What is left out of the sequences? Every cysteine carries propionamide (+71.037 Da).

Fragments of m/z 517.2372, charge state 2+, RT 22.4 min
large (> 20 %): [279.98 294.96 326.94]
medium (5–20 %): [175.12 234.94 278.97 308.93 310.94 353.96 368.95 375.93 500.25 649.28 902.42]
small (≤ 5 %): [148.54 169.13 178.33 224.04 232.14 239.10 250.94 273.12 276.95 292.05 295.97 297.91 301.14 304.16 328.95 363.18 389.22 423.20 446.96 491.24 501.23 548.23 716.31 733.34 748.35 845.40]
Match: MGPVTEDER
ID confidence: 90%
Elemental formula: C41H68N12O17S; Cleavages seen: 7 of 8; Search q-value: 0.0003; Order taken from the database: E6-D7
Peak assignments: 175.12 = y1 | 649.28 = y5 | 902.42 = y8 | 304.16 = y2 | 423.20 = y7(2+) | 748.35 = y6 | 845.40 = y7 | 548.23 = y4

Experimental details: In vitro ubiquitinated recombinant DMC1 reduced with DTT, alkylated with acrylamide, FASP trypsin digestion; nanoLC (EASY-nLC 1200, C18) on Orbitrap Fusion Lumos, data-dependent HCD MS/MS. The digestion used trypsin. Acquisition was done on Orbitrap Fusion Lumos.